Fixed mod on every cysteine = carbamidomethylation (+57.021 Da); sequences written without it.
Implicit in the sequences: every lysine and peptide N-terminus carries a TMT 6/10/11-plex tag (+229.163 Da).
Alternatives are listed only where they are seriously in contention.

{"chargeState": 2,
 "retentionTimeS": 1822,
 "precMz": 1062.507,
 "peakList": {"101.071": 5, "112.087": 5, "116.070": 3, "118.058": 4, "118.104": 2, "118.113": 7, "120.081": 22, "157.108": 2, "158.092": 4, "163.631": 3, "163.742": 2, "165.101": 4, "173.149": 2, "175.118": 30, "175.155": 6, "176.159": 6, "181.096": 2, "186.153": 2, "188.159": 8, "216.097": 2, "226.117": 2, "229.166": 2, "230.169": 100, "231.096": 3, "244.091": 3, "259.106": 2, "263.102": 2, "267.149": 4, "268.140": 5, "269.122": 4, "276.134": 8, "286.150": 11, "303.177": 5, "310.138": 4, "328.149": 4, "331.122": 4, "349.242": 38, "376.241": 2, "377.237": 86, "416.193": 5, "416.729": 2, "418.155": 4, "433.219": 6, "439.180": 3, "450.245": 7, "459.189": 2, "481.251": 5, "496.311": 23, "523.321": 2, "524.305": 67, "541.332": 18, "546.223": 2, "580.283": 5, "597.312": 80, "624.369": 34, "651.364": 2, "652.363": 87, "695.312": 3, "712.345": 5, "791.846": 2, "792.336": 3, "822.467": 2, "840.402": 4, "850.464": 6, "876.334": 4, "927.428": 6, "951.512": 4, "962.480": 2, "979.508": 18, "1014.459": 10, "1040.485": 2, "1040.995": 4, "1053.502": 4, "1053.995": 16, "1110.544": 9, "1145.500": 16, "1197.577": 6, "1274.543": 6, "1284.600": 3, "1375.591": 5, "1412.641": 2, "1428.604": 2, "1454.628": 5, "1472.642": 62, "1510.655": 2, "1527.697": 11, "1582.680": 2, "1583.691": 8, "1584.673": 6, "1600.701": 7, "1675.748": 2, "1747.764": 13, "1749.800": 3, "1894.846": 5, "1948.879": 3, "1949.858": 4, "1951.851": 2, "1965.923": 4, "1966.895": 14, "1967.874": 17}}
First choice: FFQPTEMSSQDFFQR, probability 0.99
Modifications: only the fixed ones
Formula: C94[13C]4H139N22[15N]O28S
Calculated monoisotopic mass: 2122.9985 Da
Bonds covered: 14 of 14
Measured neutral mass: 2122.999 Da
Residues whose order the peaks leave open: none
Fragment ions:
Q immonium	101.071
R-NH3 immonium	112.087
F immonium	120.081
y1-H2O	157.108
y1-NH3	158.092
y1	175.118
internal-SQ	216.097
internal-QP	226.117
intact tag	230.169
internal-TE	231.096
internal-QD	244.091
internal-DF	263.102
internal-FQ	276.134
y2-NH3	286.150
y2	303.177
internal-PTE-H2O	310.138
internal-PTE	328.149
internal-SQD	331.122
a1	349.242
b1	377.237
internal-SSQD	418.155
y3-NH3	433.219
y3	450.245
internal-PTEM	459.189
a2	496.311
b2	524.305
internal-PTEMS	546.223
y4-NH3	580.283
y4	597.312
a3	624.369
b3	652.363
y5-NH3	695.312
y5	712.345
y13-H2O(2+)	791.846
y13-NH3(2+)	792.336
a5	822.467
y6	840.402
b5	850.464
y7	927.428
a6	951.512
b6-NH3	962.480
b6	979.508
y8	1014.459
parent-H2O(2+)	1053.502
parent-NH3(2+)	1053.995
b7	1110.544
y9	1145.500
b8	1197.577
y10	1274.543
b9	1284.600
y11	1375.591
y12-H2O	1454.628
y12	1472.642
b11-NH3	1510.655
b11	1527.697
y13-H2O	1582.680
y13	1600.701
y14	1747.764

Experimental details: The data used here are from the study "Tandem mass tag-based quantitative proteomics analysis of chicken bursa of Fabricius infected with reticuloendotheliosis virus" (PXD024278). The specimen is from Gallus gallus. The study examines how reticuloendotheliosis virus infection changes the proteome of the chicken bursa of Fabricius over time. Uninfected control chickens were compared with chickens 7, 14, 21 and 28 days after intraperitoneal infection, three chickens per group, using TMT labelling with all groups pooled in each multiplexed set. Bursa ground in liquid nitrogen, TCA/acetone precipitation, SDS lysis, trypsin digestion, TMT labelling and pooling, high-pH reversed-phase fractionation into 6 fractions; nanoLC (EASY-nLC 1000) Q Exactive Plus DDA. The sample: strain: specific-pathogen-free chicken; material: bursa of Fabricius; fraction: 5. Proteolysis was carried out with trypsin. Fragmentation was carried out by HCD, with Q Exactive Plus as the instrument.